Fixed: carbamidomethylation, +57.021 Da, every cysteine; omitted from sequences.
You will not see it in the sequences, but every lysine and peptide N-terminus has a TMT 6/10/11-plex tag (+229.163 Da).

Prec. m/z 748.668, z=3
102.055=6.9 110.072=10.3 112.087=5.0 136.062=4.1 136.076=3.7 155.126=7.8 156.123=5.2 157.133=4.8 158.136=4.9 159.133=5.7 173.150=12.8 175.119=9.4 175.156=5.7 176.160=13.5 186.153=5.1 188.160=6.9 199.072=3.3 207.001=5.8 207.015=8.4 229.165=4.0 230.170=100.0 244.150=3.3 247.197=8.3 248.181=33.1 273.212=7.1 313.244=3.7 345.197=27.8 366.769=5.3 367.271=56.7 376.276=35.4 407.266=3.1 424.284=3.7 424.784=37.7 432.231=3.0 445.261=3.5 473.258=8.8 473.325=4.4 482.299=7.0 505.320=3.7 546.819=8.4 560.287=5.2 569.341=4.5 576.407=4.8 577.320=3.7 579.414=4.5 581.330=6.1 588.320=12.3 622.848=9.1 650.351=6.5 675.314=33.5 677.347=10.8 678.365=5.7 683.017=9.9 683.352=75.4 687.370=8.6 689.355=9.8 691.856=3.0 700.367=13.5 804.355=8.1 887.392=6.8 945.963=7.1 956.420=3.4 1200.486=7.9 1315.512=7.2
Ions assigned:
376.276: y1
367.271: y2²⁺
424.784: y3²⁺
482.299: y4²⁺
546.819: y5²⁺
345.197: b1
473.258: b2
560.287: b3
675.314: b4
804.355: b5
581.330: y6-H3PO4²⁺
887.392: b6-H3PO4
445.261: a2
588.320: internal-DDK
102.055: imm. E
230.170: whole tag
Top candidate: DQSDET[+79.9663]S[+79.9663]EDDKK (0.99)
Mods: phosphorylation on T6 and phosphorylation on S7 | Molecular formula: C77[13C]12H147N18[15N]3O41P2 | Share of listed intensity explained: 48% | Precursor neutral mass: 2242.982 Da | Residues the ladder does not order: T6-S7

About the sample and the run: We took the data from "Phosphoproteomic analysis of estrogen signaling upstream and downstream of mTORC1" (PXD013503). Sample organism: Homo sapiens. Recorded for this sample: strain: MCF-7; material: cells; mixed conditions: estrogen; estrogen plus rapamycin. Recorded on Q Exactive.